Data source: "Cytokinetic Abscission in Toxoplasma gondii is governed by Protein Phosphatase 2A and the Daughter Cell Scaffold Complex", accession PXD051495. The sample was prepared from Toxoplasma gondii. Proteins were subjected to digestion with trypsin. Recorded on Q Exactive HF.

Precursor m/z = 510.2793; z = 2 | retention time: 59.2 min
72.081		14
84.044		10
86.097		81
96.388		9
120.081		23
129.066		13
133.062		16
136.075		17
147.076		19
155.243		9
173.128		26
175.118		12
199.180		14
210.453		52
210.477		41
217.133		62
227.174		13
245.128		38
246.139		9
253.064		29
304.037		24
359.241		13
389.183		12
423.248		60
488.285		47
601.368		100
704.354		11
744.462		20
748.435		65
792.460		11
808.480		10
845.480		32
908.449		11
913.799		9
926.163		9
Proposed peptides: {"SSPFLEALR": "50%", "SSPFLEAIR": "50%"}
Precursor neutral mass: 1018.544 Da
Peak assignments (top candidate):
84.04 → imm. E-18
86.10 → imm. L/I
120.08 → imm. F
147.08 → a2
175.12 → y1
217.13 → internal PF-28
245.13 → internal PF
359.24 → y3
423.25 → y7(2+)
488.29 → y4
601.37 → y5
748.44 → y6
845.48 → y7